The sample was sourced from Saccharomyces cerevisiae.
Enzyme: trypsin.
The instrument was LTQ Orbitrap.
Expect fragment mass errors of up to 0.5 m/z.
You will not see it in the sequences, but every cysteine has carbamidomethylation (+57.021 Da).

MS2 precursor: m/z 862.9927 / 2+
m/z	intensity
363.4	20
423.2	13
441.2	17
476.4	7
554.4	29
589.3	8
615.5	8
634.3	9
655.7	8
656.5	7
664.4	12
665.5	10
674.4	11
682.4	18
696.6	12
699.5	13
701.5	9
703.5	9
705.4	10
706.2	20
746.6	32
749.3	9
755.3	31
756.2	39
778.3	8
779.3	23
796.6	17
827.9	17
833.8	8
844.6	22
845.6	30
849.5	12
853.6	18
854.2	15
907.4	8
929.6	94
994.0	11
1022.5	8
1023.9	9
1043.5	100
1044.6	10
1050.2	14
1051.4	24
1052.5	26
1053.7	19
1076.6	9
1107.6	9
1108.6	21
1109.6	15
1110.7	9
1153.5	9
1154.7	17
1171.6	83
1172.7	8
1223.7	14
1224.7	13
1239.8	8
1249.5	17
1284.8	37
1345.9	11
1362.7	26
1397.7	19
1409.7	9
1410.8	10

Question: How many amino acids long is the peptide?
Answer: 15 residues long.

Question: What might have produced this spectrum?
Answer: TLILIQNPENLLSEK
Estimated confidence: 0.99

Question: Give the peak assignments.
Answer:
ion	m/z
y3	363.4
b4-H2O	423.2
b4	441.2
y4	476.4
b5	554.4
y5	589.3
b6-H2O	664.4
b6	682.4
y12(2+)	699.5
y6	703.5
y13(2+)	756.2
b7-H2O	778.3
b7	796.6
p-H2O(2+)	854.2
y8	929.6
b9	1022.5
y9	1043.5
y9 13C	1044.6
y10-H2O	1153.5
y10	1171.6
y10 13C	1172.7
b11	1249.5
y11	1284.8
b12	1362.7
y12	1397.7

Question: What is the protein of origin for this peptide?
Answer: Regulatory protein SIR3 (SIR3, P06701), residues 661 to 675.

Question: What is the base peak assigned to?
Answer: m/z 1043.5 corresponds to y9, i.e. the last 9 residues (NPENLLSEK), charge 1+.

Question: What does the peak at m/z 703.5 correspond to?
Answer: m/z: 703.5 | Ion: y6 | Description: the last 6 residues (NLLSEK), charge 1+

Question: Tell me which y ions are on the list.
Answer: y3, y4, y5, y6, y8, y9, y10, y11, y12 and y13.